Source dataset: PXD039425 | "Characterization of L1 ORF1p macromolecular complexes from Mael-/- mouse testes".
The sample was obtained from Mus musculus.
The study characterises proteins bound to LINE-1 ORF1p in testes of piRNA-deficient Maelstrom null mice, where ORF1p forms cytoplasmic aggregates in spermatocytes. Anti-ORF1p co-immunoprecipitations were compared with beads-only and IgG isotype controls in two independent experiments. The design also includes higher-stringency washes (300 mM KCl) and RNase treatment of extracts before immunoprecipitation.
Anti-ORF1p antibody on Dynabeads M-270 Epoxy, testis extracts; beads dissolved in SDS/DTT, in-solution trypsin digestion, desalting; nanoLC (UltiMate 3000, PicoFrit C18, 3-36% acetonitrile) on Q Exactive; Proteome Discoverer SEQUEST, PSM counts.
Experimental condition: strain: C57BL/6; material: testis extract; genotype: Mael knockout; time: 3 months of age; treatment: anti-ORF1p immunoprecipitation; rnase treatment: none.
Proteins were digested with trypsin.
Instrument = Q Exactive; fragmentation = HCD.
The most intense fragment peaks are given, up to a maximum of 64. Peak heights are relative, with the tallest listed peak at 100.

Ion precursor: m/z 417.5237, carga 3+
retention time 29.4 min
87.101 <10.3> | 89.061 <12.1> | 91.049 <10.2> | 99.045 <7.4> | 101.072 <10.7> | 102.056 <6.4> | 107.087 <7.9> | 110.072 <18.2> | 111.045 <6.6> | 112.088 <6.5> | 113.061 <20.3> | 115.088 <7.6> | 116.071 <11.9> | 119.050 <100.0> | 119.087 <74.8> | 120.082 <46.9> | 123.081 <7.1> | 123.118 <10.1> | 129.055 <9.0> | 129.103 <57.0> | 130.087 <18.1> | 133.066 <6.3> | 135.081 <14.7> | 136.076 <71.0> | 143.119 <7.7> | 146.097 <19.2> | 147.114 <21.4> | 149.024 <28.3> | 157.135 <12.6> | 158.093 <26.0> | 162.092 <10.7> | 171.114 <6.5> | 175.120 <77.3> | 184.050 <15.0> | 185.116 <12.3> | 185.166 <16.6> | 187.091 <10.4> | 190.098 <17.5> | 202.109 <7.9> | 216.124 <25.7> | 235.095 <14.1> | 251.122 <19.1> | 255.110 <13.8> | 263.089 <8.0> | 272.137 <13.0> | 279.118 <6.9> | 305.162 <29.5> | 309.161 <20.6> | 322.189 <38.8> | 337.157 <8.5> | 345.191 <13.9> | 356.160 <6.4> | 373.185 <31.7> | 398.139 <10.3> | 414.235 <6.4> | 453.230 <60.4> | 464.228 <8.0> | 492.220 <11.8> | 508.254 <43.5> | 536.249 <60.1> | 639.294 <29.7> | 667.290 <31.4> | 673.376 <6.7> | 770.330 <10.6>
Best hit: DRTYMMMFR (confidence 0.99)
Mods: none
Molecular formula: C53H83N15O14S3
Calculated monoisotopic mass: 1249.5406 Da
Error: +6.9 ppm
Intensity explained: 44%
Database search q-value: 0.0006
Source protein: Protein Aster-B (Gramd1b, Q80TI0)
Protein positions: 190-198
Protein's organism: Mus musculus
Residues whose order the peaks leave open: D1-R2
Matched peaks:
m/z 175.120: y(1)
m/z 136.076: imm Y
m/z 453.230: y(3)
m/z 536.249: b(4)
m/z 120.082: imm F
m/z 508.254: a(4)
m/z 322.189: y(2)
m/z 373.185: b(3)
m/z 667.290: b(5)
m/z 639.294: a(5)
m/z 305.162: y(2)-NH3
m/z 158.093: y(1)-NH3
m/z 345.191: a(3)
m/z 255.110: b(2)-NH3
m/z 272.137: b(2)
m/z 112.088: imm R-NH3
m/z 356.160: b(3)-NH3